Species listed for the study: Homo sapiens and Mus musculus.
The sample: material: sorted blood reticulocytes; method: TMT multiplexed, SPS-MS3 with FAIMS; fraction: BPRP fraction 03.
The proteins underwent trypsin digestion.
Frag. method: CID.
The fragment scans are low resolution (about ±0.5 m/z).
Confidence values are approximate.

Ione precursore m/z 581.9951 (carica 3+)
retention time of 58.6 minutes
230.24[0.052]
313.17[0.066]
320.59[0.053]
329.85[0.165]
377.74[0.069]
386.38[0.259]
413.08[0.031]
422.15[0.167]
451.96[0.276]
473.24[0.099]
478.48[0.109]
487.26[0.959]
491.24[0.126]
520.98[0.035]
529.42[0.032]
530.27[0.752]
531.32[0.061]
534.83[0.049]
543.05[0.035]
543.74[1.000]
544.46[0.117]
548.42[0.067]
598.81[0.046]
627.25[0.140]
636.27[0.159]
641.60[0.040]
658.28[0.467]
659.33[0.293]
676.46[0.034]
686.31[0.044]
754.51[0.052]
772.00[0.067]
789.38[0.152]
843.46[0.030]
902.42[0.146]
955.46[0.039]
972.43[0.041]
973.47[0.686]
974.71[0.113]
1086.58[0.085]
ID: no confident match
Precursor neutral mass: 1742.963 Da